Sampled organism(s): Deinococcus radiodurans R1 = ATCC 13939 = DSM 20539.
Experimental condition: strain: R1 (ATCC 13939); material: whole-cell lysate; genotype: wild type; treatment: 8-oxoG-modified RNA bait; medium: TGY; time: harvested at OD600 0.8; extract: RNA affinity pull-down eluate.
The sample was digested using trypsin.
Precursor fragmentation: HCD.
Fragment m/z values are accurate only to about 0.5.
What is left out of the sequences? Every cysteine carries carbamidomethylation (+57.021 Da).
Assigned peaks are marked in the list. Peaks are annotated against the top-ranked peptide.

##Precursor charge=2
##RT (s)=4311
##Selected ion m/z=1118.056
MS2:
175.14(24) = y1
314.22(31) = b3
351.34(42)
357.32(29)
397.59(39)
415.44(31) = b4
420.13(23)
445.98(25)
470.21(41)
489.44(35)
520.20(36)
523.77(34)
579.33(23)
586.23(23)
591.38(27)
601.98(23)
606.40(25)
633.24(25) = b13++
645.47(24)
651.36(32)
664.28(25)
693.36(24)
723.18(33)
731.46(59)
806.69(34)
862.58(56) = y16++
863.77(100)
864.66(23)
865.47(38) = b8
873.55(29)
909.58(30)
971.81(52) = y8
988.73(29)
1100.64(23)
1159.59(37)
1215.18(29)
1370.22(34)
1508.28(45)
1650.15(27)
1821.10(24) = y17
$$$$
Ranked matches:
- EALTPESHAASAVPLSEWPSR (fairly high, 90%)
Modifications: none | Calculated mass: 2234.0968 Da | Matched intensity: 21% | Bonds covered: 6 of 20 | Protein match: Ribosomal protein S2-related protein (DR_2241, Q9RS86) | Protein positions: 179-199 | Protein's organism: Deinococcus radiodurans